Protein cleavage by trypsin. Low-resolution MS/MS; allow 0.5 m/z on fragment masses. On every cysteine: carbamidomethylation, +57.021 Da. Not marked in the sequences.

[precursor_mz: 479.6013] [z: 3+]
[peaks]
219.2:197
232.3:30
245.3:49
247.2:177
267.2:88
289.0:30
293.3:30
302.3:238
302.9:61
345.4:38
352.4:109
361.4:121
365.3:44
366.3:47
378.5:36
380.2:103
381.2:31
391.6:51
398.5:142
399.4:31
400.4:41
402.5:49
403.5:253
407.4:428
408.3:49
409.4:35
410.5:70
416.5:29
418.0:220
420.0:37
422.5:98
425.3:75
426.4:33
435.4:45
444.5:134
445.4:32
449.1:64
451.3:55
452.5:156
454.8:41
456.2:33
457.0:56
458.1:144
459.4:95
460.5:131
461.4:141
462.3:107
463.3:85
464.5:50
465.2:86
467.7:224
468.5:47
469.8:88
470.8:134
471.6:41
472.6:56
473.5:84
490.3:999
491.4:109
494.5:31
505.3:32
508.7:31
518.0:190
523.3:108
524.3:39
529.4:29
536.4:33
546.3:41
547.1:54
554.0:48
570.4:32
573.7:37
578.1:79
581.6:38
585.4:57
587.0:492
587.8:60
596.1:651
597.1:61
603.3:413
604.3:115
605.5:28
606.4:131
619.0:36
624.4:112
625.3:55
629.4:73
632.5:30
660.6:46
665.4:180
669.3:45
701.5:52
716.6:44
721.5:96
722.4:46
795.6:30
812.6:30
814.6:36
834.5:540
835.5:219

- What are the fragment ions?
  219.2 → a2
247.2 → b2
302.3 → y5++
352.4 → b6-H2O++
361.4 → b6++
407.4 → y7++
418.0 → b7++
458.1 → y8++
490.3 → y4
491.4 → y4 isotope
518.0 → b9++
523.3 → b4
524.3 → b4 isotope
585.4 → y5-H2O
587.0 → y10-H2O++
596.1 → y10++
603.3 → y5
604.3 → y5 isotope
606.4 → b5-H2O
624.4 → b5
625.3 → b5 isotope
721.5 → b6
722.4 → b6 isotope
834.5 → b7
835.5 → b7 isotope

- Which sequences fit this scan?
  VFYLTPLLSNNR
Reliability: near certain
Alternative assignments: -